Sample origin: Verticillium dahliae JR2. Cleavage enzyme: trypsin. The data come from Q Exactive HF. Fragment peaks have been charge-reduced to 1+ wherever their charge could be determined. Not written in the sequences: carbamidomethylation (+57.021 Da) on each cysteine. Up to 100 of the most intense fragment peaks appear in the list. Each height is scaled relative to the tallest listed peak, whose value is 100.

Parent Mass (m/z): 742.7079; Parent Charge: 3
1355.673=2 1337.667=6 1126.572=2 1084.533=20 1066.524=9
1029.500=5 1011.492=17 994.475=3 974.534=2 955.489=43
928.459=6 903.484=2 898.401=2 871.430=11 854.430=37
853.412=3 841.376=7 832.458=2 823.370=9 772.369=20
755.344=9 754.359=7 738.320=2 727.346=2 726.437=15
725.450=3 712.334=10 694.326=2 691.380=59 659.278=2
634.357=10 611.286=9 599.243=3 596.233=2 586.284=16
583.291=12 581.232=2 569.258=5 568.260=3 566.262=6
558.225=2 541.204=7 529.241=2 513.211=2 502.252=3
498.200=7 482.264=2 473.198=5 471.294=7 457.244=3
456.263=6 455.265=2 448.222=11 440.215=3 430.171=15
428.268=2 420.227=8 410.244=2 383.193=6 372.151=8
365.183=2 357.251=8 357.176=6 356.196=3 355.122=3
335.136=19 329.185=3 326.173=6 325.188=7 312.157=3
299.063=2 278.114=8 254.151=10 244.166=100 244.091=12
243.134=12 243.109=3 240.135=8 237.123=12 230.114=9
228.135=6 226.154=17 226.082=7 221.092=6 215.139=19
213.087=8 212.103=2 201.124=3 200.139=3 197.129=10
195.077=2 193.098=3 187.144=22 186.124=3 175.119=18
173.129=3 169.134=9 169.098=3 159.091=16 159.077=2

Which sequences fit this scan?
LTQNEWVGTLETYGYNIPK
Assignment confidence: 0.99
Alternatives: none

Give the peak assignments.
y2 = 244.166; y3 = 357.251; y4 = 471.294; y5 = 634.357; y6 = 691.380; y8 = 955.489; y9 = 1084.533; y12 = 1355.673; b2 = 215.139; b4 = 457.244; b5 = 586.284; b6 = 772.369; b7 = 871.430; b8 = 928.459; b9 = 1029.500; y2-18 = 226.154; y9-18 = 1066.524; y12-18 = 1337.667; b2-18 = 197.129; b3-18 = 325.188; b3-17 = 326.173; b4-17 = 440.215; b5-17 = 569.258; b6-18 = 754.359; b6-17 = 755.344; b7-18 = 853.412; b9-18 = 1011.492; a2 = 187.144; internal-GT = 159.077; internal-YG-28 = 193.098; internal-NI-28 = 200.139; internal-TQ-18 = 212.103; internal-YG = 221.092; internal-NE-18 = 226.082; internal-NI = 228.135; internal-TQ = 230.114; internal-QN = 243.109; internal-LE = 243.134; internal-NE = 244.091; internal-YN = 278.114; internal-GYN = 335.136; internal-QNE = 372.151; internal-NEW = 430.171; internal-GYNI = 448.222; internal-TQNE = 473.198; internal-YGYN = 498.200; internal-NEWV = 529.241; imm(W) = 159.091